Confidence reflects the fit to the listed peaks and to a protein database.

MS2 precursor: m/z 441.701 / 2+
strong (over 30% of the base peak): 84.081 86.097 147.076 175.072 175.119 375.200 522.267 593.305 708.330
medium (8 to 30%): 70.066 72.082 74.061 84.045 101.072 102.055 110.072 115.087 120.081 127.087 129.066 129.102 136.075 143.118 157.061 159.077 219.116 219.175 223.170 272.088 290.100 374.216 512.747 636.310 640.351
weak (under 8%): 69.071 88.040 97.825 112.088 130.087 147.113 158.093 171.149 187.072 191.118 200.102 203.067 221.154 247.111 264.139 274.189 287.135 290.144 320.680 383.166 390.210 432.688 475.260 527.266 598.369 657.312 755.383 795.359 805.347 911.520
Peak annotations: 175.119 is y1, 375.200 is y3, 522.267 is y4, 593.305 is y5, 708.330 is y6, 795.359 is y7, 175.072 is b2, 290.100 is b3, 158.093 is y1-NH3, 287.135 is y2-NH3, 157.061 is b2-H2O, 272.088 is b3-H2O, 147.076 is a2, 159.077 is int DA-CO, 187.072 is int DA, 203.067 is int SD, 84.045 is imm E-H2O, 88.040 is imm D, 102.055 is imm E, 112.088 is imm R-NH3, 120.081 is imm F
First choice: SSDAFAER
Confidence: 99%
Modifications: none; Chemical formula: C36H55N11O15; Theoretical neutral mass: 881.3879 Da; Bonds covered: 6 of 7; Order not fixed by the main ion series: A6-E7

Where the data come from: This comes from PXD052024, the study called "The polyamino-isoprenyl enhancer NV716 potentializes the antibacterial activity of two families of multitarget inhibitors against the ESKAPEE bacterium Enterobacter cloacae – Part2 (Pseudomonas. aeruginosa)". The analysed material came from Pseudomonas aeruginosa BWHPSA046. Experimental condition: strain: PAO1; material: total cell lysate; extract: streptavidin enrichment of desthiobiotin-clicked proteins. Proteins were subjected to digestion with trypsin. The instrument was Q Exactive Plus. The peak lists were processed by MaxQuant, which moves fragments of known charge to their 1+ m/z.